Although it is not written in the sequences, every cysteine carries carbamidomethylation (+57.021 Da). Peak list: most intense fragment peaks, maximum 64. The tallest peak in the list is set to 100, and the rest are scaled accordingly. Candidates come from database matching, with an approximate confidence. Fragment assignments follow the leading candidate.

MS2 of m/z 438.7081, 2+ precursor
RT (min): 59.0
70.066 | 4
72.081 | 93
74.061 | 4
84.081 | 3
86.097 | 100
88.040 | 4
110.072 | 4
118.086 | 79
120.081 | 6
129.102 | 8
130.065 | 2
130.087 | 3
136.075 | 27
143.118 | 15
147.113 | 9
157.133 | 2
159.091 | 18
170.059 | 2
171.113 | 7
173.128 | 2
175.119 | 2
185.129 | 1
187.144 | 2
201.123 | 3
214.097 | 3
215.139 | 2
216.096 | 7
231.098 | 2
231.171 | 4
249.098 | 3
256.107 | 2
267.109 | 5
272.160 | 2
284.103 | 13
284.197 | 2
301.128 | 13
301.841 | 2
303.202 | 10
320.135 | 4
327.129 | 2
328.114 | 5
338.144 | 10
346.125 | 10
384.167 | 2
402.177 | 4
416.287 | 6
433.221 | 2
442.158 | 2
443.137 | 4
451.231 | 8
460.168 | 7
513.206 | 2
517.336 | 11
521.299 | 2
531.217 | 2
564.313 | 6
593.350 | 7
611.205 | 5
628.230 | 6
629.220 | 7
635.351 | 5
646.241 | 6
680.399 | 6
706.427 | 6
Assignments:
  118.086 y1
  231.171 y2
  301.128 b2
  402.177 b3
  531.217 b4
  646.241 b5
  284.103 b2-17
  384.167 b3-18
  513.206 b4-18
  628.230 b5-18
  629.220 b5-17
  216.096 internal NT
  231.098 internal TE
  328.114 internal TED-18
  346.125 internal TED
  460.168 internal NTED
  72.081 immonium V
  74.061 immonium T
  86.097 immonium L/I
  88.040 immonium D
  159.091 immonium W
Ranked matches:
1. WNTEDLV - firm, 99%
Formula: C39H57N9O14 | Error: -1.0 ppm | Intensity explained: 64% | Bond coverage: 5 of 6 | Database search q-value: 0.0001 | Taxon: Sordaria macrospora | Residues whose order the peaks leave open: W1-N2

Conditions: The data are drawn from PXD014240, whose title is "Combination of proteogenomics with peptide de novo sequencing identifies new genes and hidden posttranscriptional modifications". Sample origin: Sordaria macrospora. Sample details: strain: R19027 (wild type); genotype: wild type; genome: PRJNA391581; material: mycelium; time: 7 days; medium: BMM liquid medium; method: trypsin digestion, pH 8. Protein digestion was performed with trypsin.